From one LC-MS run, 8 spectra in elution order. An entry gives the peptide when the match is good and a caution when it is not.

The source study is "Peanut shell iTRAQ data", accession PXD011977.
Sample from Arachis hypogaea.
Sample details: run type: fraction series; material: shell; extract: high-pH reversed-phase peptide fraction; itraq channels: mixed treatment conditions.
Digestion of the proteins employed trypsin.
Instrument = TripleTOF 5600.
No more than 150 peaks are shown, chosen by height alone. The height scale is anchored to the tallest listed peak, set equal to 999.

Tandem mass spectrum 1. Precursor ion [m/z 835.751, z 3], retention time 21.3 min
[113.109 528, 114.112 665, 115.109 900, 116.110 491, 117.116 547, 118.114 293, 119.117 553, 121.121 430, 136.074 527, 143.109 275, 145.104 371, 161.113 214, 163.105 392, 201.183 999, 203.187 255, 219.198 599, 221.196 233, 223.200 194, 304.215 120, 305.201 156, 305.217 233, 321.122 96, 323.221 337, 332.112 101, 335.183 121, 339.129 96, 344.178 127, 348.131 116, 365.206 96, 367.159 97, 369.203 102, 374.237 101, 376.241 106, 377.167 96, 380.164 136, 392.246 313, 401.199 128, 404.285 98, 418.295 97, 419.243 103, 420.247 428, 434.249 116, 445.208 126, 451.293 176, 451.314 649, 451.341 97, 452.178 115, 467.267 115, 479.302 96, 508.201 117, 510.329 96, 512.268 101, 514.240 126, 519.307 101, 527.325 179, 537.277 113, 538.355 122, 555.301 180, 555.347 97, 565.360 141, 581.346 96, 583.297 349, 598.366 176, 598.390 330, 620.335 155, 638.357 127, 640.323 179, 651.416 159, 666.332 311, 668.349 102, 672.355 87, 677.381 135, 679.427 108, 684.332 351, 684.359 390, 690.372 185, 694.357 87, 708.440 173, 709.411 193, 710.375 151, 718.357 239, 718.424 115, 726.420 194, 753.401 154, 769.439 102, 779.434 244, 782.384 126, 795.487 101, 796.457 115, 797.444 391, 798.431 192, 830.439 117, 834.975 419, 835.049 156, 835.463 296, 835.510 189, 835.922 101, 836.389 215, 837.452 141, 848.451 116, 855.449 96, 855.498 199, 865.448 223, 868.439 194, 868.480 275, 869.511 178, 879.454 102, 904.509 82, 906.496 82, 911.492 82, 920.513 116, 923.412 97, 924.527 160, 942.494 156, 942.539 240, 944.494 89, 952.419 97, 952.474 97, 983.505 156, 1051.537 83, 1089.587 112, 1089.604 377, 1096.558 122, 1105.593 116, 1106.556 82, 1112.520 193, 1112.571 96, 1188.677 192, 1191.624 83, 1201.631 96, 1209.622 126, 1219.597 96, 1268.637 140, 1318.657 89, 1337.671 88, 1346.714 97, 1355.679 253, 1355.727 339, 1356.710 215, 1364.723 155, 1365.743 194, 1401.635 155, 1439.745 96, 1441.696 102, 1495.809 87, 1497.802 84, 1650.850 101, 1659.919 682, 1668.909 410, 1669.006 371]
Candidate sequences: {"(itraq8)-DYTIAN(deam)ESSNYSEQFK(itraq8)": 0.90, "(itraq8)-DYTIANESSNYSEQFK(itraq8) as its M+1 isotope": 0.05}
The extra dalton could be deamidation or an isotope peak.
Molecular formula: C96[13C]14H165N25[15N]2O39
Peak identities, assuming the first: 115.11 = reporter ion; 114.11 = reporter ion; 451.31 = y1; 119.12 = reporter ion; 117.12 = reporter ion; 113.11 = reporter ion; 136.07 = Imm-Y; 116.11 = reporter ion; 121.12 = reporter ion; 420.25 = b1; 797.44 = b4; 684.36 = b3; 583.30 = b2; 598.39 = y2; 392.25 = a1; 666.33 = b3-H2O; 118.11 = reporter ion; 868.48 = b5; 779.43 = b4-H2O; 942.54 = y5; 305.22 = intact tag; 855.50 = y4; 709.41 = y3-NH3; 555.30 = a2; 708.44 = y3-H2O; 924.53 = y5-H2O; 983.51 = b6; 1105.59 = y6; 452.18 = internal SSNY; 419.24 = y4-H2O 2+; 332.11 = internal N(deam)ES; 1112.57 = b7; 1201.63 = y7-H2O

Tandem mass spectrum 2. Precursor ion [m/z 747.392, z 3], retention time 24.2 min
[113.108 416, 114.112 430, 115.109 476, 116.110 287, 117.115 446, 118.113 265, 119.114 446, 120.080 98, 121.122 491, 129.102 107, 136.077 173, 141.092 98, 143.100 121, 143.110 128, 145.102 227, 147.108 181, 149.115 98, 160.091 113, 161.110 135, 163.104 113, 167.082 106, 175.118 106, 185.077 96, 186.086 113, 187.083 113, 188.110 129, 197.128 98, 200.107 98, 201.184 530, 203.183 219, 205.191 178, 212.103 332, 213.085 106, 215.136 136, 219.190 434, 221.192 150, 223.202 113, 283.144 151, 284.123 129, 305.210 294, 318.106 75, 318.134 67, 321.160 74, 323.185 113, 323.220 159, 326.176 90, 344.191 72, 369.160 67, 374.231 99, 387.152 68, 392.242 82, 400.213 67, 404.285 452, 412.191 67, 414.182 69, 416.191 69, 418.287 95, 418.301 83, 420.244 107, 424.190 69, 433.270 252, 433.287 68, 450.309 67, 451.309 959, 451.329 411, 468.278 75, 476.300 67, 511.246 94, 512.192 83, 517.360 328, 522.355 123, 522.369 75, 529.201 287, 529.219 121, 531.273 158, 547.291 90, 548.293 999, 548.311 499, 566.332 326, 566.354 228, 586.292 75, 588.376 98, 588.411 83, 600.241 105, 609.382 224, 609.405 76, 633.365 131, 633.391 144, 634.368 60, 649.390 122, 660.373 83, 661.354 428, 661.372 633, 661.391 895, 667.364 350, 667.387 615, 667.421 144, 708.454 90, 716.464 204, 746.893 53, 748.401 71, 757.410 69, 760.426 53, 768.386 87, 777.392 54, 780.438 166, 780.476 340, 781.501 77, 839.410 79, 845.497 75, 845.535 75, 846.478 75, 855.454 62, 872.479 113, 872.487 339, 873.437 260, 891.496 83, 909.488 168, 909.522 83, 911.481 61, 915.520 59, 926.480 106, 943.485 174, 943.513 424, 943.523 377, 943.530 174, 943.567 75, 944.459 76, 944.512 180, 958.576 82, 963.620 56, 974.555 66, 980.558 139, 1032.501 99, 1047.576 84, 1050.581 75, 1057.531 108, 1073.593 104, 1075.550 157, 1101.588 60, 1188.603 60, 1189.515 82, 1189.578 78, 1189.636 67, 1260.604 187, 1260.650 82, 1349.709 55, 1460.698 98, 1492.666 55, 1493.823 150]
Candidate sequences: {"(itraq8)-QDLPNAMN(deam)AAEITDK(itraq8)": 0.90}
Molecular formula: C81[13C]14H158N24[15N]2O33S
Peak identities: 548.29 = b2; 661.39 = b3; 667.39 = y3; 121.12 = reporter ion; 115.11 = reporter ion; 117.12 = reporter ion; 119.11 = reporter ion; 114.11 = reporter ion; 943.51 = b6; 113.11 = reporter ion; 780.48 = y4; 305.21 = intact tag; 116.11 = reporter ion; 118.11 = reporter ion; 433.27 = b1; 566.35 = y2; 1260.60 = b9; 531.27 = b2-NH3; 633.39 = a3; 980.56 = y6; 649.39 = y3-H2O; 872.48 = b5; 1057.53 = b7-NH3; 926.48 = b6-NH3; 600.24 = internal PNAMN(deam)A; 1460.70 = b11; 909.52 = y5; 891.50 = y5-H2O; 1189.58 = b8; 414.18 = internal PNAM; 387.15 = internal N(deam)AAE; 855.45 = b5-NH3; 915.52 = a6

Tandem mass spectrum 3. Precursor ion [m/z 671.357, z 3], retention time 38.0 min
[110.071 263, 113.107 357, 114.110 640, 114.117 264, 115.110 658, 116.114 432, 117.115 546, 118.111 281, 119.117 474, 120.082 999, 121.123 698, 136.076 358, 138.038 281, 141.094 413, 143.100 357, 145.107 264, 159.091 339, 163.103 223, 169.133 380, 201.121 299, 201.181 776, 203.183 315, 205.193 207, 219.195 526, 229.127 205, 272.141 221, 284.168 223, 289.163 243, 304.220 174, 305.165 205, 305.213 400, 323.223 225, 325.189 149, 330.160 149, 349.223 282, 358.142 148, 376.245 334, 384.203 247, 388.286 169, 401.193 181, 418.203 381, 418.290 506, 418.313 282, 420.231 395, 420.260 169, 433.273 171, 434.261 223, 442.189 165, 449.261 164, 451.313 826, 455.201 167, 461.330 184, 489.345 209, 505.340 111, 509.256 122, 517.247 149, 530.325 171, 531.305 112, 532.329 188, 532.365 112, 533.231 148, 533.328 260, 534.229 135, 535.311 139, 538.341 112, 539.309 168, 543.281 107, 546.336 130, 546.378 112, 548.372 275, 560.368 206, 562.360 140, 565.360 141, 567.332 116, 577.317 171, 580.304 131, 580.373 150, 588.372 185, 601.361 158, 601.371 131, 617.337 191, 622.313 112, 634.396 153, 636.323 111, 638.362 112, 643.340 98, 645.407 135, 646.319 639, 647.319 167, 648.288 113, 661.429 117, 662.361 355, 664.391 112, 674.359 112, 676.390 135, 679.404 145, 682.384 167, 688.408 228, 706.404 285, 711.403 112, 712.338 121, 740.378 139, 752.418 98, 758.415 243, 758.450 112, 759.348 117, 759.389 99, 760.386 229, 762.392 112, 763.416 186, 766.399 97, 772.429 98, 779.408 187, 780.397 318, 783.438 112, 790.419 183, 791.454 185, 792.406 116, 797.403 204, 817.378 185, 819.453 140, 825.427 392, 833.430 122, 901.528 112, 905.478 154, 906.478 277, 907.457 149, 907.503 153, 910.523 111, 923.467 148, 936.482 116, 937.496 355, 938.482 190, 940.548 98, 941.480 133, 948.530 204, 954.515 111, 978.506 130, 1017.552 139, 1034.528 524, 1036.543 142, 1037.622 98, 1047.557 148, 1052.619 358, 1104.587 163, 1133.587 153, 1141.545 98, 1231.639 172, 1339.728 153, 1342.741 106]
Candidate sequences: {"(itraq8)-LN(deam)C(cam)SPVGAFIIDENR as its M+2 isotope": 0.75, "(itraq8)-LNC(cam)SPVGAFIIDENR as its M+3 isotope": 0.15}
The extra dalton could be deamidation or an isotope peak.
Peak identities, assuming the first: 115.11 = reporter ion; 114.11 = reporter ion; 646.32 = y5; 117.12 = reporter ion; 1034.53 = y9; 418.29 = b1; 119.12 = reporter ion; 116.11 = reporter ion; 305.21 = intact tag; 418.20 = y3; 113.11 = reporter ion; 780.40 = b4; 118.11 = reporter ion; 906.48 = y7; 114.12 = reporter ion; 533.33 = b2; 289.16 = y2; 760.39 = y6 13C; 272.14 = y2-NH3; 647.32 = y5 13C; 1104.59 = b8; 1133.59 = y10; 533.23 = y4; 509.26 = y9-NH3 2+; 762.39 = b4-H2O; 505.34 = a2; 759.39 = y6

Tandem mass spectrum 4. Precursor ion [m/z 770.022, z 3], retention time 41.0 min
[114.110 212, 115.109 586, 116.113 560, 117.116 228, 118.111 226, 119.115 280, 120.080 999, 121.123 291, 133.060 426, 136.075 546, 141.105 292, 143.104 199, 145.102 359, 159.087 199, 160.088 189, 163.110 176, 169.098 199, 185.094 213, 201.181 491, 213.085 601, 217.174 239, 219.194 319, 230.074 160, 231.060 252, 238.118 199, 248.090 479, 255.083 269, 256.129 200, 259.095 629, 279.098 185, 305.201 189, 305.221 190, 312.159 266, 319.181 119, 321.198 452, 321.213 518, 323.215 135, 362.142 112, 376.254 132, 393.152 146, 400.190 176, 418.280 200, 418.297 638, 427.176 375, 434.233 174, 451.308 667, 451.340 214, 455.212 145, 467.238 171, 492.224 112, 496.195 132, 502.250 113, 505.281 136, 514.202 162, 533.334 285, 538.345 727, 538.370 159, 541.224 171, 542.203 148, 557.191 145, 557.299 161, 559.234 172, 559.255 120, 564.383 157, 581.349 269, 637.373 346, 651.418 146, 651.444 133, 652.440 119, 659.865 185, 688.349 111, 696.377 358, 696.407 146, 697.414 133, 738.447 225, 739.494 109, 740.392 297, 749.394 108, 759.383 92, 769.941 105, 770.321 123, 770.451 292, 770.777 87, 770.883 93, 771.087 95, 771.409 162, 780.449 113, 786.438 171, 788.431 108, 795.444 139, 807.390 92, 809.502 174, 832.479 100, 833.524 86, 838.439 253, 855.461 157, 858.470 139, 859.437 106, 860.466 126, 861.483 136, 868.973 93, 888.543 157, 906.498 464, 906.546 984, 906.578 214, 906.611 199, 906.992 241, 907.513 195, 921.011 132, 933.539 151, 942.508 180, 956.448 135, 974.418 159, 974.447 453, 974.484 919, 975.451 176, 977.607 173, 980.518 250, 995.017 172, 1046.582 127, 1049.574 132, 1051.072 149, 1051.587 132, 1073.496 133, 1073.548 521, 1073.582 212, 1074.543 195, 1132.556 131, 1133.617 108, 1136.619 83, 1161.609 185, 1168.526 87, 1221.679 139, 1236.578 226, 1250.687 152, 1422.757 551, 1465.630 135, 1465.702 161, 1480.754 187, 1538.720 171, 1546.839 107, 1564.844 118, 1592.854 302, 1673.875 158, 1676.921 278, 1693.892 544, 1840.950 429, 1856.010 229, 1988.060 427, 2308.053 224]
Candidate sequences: {"(itraq8)-IYDYDVYNDLGNPDVDN": 0.99}
Molecular formula: C95[13C]7H146N23[15N]O37
Peak identities: 974.48 = b5; 418.30 = b1; 115.11 = reporter ion; 116.11 = reporter ion; 136.08 = Imm-Y; 1073.55 = b6; 248.09 = y2; 133.06 = y1; 696.38 = b3; 119.12 = reporter ion; 581.35 = b2; 231.06 = y2-NH3; 117.12 = reporter ion; 118.11 = reporter ion; 2308.05 = parent; 114.11 = reporter ion; 1074.54 = b6 13C; 559.23 = y5; 541.22 = y5-H2O; 1465.70 = b9; 230.07 = y2-H2O; 542.20 = y5-NH3; 956.45 = b5-H2O; 859.44 = b4

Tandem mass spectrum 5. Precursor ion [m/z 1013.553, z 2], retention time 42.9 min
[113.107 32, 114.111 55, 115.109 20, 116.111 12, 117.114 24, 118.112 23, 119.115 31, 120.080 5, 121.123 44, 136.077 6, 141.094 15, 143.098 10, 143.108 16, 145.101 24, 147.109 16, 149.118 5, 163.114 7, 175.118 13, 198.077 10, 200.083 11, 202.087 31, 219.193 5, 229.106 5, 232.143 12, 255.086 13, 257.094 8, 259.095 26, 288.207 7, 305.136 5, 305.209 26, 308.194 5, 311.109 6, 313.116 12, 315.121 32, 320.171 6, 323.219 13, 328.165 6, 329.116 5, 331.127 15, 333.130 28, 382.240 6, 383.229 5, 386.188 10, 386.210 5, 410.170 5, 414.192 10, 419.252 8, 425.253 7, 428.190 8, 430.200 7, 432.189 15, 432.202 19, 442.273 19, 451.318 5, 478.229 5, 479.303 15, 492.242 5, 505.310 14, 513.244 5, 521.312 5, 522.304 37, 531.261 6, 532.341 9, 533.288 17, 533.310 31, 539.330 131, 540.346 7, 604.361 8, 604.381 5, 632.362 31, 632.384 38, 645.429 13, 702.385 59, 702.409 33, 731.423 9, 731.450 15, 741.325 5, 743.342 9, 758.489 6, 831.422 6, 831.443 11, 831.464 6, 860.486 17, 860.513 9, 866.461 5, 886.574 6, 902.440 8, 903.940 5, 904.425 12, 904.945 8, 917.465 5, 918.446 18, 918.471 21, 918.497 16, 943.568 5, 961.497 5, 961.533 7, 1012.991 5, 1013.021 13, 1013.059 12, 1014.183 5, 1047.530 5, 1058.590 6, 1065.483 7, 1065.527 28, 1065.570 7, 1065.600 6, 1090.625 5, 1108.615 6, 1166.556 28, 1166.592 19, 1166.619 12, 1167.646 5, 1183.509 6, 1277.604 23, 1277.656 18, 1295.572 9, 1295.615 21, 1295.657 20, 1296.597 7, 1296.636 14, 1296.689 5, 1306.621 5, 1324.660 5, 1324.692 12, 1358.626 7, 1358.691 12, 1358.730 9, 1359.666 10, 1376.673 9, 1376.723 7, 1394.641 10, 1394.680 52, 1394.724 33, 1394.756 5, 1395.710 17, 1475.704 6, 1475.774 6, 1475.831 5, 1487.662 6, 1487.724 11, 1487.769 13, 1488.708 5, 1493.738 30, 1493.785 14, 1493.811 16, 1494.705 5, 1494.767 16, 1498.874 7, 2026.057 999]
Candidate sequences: {"(itraq8)-NLIHDENPGTVSGVIR as its M+1 isotope": 0.60, "anything else": 0.40}
Peak identities: 114.11 = reporter ion; 113.11 = reporter ion; 119.12 = reporter ion; 117.11 = reporter ion; 118.11 = reporter ion; 115.11 = reporter ion; 1277.66 = b9-NH3; 1395.71 = b10; 1494.77 = b11; 731.45 = y7; 1493.79 = y14; 645.43 = b3; 175.12 = y1; 1013.06 = parent 2+; 116.11 = reporter ion; 532.34 = b2; 419.25 = b1; 288.21 = y2; 1475.77 = y14-H2O

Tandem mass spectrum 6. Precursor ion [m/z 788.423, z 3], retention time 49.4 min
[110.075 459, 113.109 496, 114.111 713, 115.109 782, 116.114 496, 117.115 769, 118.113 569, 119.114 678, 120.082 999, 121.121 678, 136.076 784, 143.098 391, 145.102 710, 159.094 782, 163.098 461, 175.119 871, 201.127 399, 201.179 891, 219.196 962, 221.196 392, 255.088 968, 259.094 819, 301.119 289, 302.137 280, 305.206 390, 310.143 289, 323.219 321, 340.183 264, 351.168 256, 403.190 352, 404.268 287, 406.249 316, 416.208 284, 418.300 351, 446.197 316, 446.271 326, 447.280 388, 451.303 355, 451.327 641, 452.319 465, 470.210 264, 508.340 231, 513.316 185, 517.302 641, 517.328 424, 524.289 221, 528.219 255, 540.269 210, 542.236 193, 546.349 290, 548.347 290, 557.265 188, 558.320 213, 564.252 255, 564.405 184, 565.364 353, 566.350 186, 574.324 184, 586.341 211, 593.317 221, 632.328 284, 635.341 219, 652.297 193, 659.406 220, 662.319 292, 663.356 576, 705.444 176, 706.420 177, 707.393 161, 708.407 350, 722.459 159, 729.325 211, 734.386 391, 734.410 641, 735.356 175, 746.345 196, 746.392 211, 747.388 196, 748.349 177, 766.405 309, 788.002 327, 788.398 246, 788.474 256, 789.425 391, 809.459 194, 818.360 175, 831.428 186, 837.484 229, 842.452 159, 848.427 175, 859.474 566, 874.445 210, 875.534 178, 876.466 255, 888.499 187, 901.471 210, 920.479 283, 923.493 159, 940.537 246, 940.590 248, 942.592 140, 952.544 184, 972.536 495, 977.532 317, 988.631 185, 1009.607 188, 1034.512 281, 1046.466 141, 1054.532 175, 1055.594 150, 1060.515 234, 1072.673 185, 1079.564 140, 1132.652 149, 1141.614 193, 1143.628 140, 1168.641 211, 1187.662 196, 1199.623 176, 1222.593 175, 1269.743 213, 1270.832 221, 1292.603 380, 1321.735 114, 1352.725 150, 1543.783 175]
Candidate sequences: {"(itraq8)-AATDAWGTVDVLINN(deam)AGITR": 0.95}
Molecular formula: C96[13C]7H167N28[15N]O34
Peak identities: 175.12 = y1; 115.11 = reporter ion; 159.09 = Imm-W; 117.12 = reporter ion; 114.11 = reporter ion; 119.11 = reporter ion; 121.12 = reporter ion; 517.30 = y5; 734.41 = b5; 663.36 = b4; 118.11 = reporter ion; 859.47 = y8; 113.11 = reporter ion; 116.11 = reporter ion; 972.54 = y9; 447.28 = b2; 446.27 = y4; 632.33 = y6; 920.48 = b6; 1060.52 = b8-H2O; 746.39 = y7; 1168.64 = y11-H2O; 842.45 = y16-NH3 2+

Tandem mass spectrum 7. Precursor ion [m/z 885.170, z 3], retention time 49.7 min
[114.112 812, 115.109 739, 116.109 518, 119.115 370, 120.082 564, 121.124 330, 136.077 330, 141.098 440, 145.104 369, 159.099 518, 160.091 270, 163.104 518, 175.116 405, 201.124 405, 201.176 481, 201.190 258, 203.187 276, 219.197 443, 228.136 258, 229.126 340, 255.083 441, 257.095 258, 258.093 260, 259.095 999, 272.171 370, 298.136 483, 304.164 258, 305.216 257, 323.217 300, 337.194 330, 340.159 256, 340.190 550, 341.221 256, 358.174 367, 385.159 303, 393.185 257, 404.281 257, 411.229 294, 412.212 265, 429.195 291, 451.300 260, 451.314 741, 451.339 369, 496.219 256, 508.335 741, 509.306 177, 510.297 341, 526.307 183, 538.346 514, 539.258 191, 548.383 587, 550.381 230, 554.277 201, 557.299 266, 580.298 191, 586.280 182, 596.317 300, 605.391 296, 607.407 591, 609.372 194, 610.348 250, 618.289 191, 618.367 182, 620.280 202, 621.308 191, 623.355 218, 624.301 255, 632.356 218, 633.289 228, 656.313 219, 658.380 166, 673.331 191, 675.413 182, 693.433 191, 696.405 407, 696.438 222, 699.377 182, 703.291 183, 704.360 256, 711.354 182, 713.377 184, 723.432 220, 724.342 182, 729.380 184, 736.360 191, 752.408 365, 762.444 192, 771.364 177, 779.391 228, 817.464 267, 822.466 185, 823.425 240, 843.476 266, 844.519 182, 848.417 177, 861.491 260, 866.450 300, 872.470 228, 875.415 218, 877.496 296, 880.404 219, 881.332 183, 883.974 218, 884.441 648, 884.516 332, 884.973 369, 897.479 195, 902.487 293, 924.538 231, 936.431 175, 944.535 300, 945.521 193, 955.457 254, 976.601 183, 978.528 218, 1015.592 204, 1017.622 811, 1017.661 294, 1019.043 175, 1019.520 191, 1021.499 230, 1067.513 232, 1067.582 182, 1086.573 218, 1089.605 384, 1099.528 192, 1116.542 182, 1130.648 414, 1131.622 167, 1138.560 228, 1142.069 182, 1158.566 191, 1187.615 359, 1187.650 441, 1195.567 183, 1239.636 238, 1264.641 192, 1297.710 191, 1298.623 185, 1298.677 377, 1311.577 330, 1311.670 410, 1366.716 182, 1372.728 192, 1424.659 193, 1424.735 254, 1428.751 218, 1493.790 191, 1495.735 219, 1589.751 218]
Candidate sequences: {"TLTAVHEAMLEDIVLPAEIVGK(itraq8)": 0.65, "anything else": 0.35}
Peak identities: 114.11 = reporter ion; 1017.62 = y7; 451.31 = y1; 508.34 = y2; 115.11 = reporter ion; 607.41 = y3; 116.11 = reporter ion; 119.12 = reporter ion; 752.41 = b7; 412.21 = b8 2+; 1424.74 = b13; 823.43 = b8; 656.31 = b12 2+; 623.36 = b6; 509.31 = y7 2+

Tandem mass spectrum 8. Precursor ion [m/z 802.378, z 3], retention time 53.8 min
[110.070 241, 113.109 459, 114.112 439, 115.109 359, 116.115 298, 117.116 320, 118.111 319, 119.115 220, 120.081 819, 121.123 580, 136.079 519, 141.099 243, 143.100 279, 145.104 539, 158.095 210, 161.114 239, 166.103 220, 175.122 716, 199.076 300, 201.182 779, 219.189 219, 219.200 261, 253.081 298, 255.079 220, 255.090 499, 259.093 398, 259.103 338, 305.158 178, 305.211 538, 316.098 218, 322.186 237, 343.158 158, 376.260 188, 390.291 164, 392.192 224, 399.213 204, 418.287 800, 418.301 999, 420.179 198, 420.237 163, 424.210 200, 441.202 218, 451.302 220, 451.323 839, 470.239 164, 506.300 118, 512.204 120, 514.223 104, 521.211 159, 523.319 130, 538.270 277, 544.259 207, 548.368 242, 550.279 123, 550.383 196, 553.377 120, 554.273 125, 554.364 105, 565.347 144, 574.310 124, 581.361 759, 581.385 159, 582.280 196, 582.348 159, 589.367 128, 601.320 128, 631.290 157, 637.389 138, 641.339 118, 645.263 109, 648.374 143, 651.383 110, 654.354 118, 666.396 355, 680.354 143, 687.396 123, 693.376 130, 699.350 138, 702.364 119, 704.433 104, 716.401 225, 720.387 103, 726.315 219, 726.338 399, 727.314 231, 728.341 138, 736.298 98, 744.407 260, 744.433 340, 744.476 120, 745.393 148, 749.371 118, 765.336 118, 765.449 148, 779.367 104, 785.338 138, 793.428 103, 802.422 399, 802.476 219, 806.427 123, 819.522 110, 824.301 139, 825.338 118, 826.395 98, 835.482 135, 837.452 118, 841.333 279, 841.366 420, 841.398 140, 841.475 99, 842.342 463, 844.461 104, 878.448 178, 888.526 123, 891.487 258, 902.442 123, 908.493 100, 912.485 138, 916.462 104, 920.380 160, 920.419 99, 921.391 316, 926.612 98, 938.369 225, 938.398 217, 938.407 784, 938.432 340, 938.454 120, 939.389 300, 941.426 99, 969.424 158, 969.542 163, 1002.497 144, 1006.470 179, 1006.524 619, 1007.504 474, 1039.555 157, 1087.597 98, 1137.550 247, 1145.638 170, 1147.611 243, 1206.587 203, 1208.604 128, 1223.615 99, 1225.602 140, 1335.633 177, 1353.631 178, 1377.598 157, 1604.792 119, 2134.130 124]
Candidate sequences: {"(itraq8)-LYYFDMSELPN(deam)GMESFR as its M+1 isotope": 0.90}
Molecular formula: C102[13C]7H158N23[15N]O33S2
Peak identities: 418.30 = b1; 938.41 = y8; 581.36 = b2; 175.12 = y1; 1006.52 = b5; 121.12 = reporter ion; 305.21 = intact tag; 136.08 = Imm-Y; 113.11 = reporter ion; 114.11 = reporter ion; 841.37 = y7; 115.11 = reporter ion; 744.43 = b3; 117.12 = reporter ion; 118.11 = reporter ion; 921.39 = y8-NH3; 116.12 = reporter ion; 538.27 = y4; 891.49 = b4; 1137.55 = b6; 322.19 = y2; 727.31 = y6 13C; 392.19 = y3-NH3; 119.12 = reporter ion; 726.32 = y6; 158.10 = y1-NH3; 1206.59 = b7-H2O; 305.16 = y2-NH3; 1353.63 = b8; 1335.63 = b8-H2O; 920.38 = y8-H2O; 553.38 = a2